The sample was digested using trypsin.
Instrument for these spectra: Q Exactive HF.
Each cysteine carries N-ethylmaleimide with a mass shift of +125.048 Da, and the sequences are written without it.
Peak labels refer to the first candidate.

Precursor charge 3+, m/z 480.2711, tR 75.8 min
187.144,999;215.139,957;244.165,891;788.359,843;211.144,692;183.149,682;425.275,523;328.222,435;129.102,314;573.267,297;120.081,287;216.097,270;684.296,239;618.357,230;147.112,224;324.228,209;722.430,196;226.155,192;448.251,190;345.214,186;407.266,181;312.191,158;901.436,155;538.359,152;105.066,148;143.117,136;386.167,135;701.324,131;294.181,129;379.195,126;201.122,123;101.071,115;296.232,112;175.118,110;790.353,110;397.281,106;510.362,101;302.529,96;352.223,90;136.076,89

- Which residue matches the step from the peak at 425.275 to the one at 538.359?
  The peaks are 113.084 apart, matching leucine or isoleucine (L/I) with residue mass 113.084.

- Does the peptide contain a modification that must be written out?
  No reportable modification.

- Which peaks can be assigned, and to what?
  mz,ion
101.07,imm. Q
129.10,y1-H2O
147.11,y1
183.15,internal IP-CO
187.14,a2
201.12,internal IS
211.14,internal IP
215.14,b2
216.10,internal SQ
226.16,y2-H2O
244.17,y2
324.23,internal IIP
328.22,b3
345.21,y3
386.17,y6-NH3++
397.28,a4
407.27,b4-H2O
425.28,b4
510.36,a5
538.36,b5
573.27,y4
684.30,y5-NH3
701.32,y5
788.36,y6
901.44,y7

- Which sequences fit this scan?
  1. TIIPLISQCTPK: 0.99

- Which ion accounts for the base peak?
  The ion a2 accounts for m/z 187.144: the first 2 residues (TI), charge 1+, minus CO.

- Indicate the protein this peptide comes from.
  Malate dehydrogenase, mitochondrial (Mdh2, P04636), residues 204 to 215; it is shared, with other genes numbering 1.